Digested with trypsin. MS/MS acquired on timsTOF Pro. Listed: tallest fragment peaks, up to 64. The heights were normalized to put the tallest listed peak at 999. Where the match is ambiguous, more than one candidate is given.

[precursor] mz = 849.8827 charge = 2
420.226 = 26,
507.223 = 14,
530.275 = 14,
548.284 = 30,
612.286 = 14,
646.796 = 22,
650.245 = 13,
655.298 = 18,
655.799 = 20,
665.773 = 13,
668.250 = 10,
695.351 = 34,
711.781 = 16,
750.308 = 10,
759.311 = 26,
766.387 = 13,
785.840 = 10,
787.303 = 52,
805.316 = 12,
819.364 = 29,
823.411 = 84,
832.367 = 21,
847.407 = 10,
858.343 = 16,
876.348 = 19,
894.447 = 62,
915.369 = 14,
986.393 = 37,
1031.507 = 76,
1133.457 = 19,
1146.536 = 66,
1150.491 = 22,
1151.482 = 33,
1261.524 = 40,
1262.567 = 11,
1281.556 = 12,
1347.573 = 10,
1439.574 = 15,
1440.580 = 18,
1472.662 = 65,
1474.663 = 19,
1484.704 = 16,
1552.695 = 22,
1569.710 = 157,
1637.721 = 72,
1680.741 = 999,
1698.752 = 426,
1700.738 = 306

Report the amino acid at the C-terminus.
K, that is, lysine.

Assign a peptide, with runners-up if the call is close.
1. EPYYDHAGAFQC[Carbamidomethyl]LK (99%)

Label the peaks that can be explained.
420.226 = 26 [y3],
507.223 = 14 [unknown],
530.275 = 14 [y4-H2O],
548.284 = 30 [y4],
612.286 = 14 [unknown],
646.796 = 22 [y11-NH3(2+)],
650.245 = 13 [b5-H2O],
655.298 = 18 [y11(2+)],
655.799 = 20 [y11(2+) 13C],
665.773 = 13 [unknown],
668.250 = 10 [b5],
695.351 = 34 [y5],
711.781 = 16 [b12-NH3(2+)],
750.308 = 10 [unknown],
759.311 = 26 [unknown],
766.387 = 13 [y6],
785.840 = 10 [unknown],
787.303 = 52 [b6-H2O],
805.316 = 12 [b6],
819.364 = 29 [unknown],
823.411 = 84 [y7],
832.367 = 21 [unknown],
847.407 = 10 [unknown],
858.343 = 16 [b7-H2O],
876.348 = 19 [b7],
894.447 = 62 [y8],
915.369 = 14 [b8-H2O],
986.393 = 37 [b9-H2O],
1031.507 = 76 [y9],
1133.457 = 19 [b10-H2O],
1146.536 = 66 [y10],
1150.491 = 22 [unknown],
1151.482 = 33 [b10],
1261.524 = 40 [b11-H2O],
1262.567 = 11 [unknown],
1281.556 = 12 [unknown],
1347.573 = 10 [unknown],
1439.574 = 15 [b12],
1440.580 = 18 [b12 13C],
1472.662 = 65 [y12],
1474.663 = 19 [unknown],
1484.704 = 16 [unknown],
1552.695 = 22 [y13-NH3],
1569.710 = 157 [y13],
1637.721 = 72 [unknown],
1680.741 = 999 [unknown],
1698.752 = 426 [parent],
1700.738 = 306 [unknown]

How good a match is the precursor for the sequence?
Theory gives m/z 849.8827; the error is then 0.0 ppm.